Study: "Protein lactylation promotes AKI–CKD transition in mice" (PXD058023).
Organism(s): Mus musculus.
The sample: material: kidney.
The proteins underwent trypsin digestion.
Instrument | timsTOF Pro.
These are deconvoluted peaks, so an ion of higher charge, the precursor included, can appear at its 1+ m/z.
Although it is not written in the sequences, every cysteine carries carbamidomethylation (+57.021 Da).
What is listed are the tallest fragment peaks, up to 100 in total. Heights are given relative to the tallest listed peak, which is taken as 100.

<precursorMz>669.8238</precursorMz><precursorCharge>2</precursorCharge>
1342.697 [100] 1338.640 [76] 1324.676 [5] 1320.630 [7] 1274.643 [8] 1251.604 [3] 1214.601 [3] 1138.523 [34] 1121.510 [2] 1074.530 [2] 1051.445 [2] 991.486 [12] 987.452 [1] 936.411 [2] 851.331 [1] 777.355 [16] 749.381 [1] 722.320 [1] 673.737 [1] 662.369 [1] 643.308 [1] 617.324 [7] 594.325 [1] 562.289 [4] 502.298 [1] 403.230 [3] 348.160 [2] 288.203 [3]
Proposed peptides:
- SIM(+15.99)K(+86.04)CDVDIR [0.90]
Backbone bonds with an ion: 8 of 9 | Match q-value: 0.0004 | Neutral mass: 1337.633 Da | Order not fixed by the main ion series: I9-R10
Ions assigned:
- 288.20: y2
- 348.16: b3
- 403.23: y3
- 502.30: y4
- 562.29: b4
- 617.32: y5
- 722.32: b5
- 777.36: y6
- 936.41: b7
- 991.49: y7
- 1051.45: b8
- 1074.53: y8-64
- 1138.52: y8
- 1251.60: y9
- 1338.64: prec